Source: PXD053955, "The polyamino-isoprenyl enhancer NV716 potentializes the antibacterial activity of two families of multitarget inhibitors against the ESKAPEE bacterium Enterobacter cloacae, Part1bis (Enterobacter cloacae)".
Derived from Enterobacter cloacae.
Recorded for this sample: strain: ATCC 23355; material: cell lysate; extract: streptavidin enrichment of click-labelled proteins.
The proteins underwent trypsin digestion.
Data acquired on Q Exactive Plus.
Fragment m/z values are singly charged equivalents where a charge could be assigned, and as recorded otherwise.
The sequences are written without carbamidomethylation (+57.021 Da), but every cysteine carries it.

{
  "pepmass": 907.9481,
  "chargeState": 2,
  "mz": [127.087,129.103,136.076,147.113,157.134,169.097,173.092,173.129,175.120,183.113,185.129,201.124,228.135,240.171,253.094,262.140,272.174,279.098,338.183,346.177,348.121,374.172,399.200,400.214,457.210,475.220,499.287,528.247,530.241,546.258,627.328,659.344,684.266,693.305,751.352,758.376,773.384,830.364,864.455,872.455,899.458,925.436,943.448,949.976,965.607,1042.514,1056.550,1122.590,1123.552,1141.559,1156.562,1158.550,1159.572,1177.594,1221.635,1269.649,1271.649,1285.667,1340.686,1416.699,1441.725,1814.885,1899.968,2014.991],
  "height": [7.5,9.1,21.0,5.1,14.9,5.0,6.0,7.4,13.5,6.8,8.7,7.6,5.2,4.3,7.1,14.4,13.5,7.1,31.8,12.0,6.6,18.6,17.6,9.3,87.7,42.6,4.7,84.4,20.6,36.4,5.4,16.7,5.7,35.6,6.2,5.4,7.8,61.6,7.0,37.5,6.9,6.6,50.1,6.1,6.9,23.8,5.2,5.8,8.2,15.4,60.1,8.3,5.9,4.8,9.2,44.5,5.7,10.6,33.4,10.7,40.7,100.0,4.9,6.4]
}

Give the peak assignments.
y1+ +K: 147.113
y2+ +D: 262.140
y3+ +H: 399.200
y4+ +M: 530.241
y5+ +Y: 693.305
y6+ +H: 830.364
y7+ +I: 943.448
y8+ +V: 1042.514
y9+ +N: 1156.562
y10+ +L: 1269.649
y11+ +A: 1340.686
y12+ +T: 1441.725
b3+ +[-17.0265]-QYV: 374.172
b4+ +T: 475.220
b5+ +A: 546.258
b6+ +L: 659.344
b7+ +N: 773.384
b8+ +V: 872.455
b10+ +IH: 1122.590
b11+ +Y: 1285.667
b12+ +M: 1416.699
y1-H2O+: 129.103
y7-H2O+: 925.436
b4-H2O+: 457.210
b5-H2O+: 528.247
a3+: 346.177
precursor+: 1814.885
internal AL-CO: 157.134
internal TA: 173.092
internal VT-CO: 173.129
internal VT-H2O: 183.113
internal AL: 185.129
internal VT: 201.124
internal LN: 228.135
internal HD: 253.094
internal TALN: 400.214
Y immonium: 136.076

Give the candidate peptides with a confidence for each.
[-17.0265]-QYVTALNVIHYMHDK, 99%

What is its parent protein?
Formate acetyltransferase (WP5S18C02_16880, A0A6S5JQE4), residues 490 to 504; it is shared, with other genes numbering 2.

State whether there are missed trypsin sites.
No.

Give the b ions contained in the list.
b3, b4, b5, b6, b7, b8, b10, b11 and b12.

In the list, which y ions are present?
y1, y2, y3, y4, y5, y6, y7, y8, y9, y10, y11 and y12.